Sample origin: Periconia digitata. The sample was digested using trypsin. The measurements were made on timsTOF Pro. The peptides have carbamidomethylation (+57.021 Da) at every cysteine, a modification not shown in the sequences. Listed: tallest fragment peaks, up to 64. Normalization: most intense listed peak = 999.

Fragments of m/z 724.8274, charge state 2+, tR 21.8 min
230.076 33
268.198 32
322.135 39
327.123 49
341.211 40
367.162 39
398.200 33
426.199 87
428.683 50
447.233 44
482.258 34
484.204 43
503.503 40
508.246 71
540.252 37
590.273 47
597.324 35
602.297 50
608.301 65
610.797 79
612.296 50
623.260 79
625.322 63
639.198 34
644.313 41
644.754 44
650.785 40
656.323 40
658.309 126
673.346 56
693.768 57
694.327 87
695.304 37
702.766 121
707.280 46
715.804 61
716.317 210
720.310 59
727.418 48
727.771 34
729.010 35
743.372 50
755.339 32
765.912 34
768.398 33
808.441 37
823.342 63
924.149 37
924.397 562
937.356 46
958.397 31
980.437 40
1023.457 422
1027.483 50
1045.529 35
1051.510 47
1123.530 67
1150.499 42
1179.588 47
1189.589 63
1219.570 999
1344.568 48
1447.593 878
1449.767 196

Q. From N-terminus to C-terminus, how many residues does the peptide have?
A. It has 13 residues.

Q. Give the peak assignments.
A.
b2: 230.076
b3: 327.123
a4: 398.200
b4: 426.199
y4: 508.246
int. PVVTEA: 597.324
b6-H2O: 608.301
y5: 623.260
y12-H2O++: 658.309
precursor-NH3++: 716.317
b7: 755.339
y7: 823.342
y8: 924.397
y9: 1023.457
y11: 1219.570

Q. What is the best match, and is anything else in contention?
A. DNPVVTEADMTEK [99%]

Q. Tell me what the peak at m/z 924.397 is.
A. For m/z 924.397, the assignment is y8: the last 8 residues (TEADMTEK), charge 1+.

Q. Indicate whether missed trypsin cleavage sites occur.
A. None were missed.

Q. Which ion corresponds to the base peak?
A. m/z 1219.570 represents y11, namely the last 11 residues (PVVTEADMTEK), charge 1+.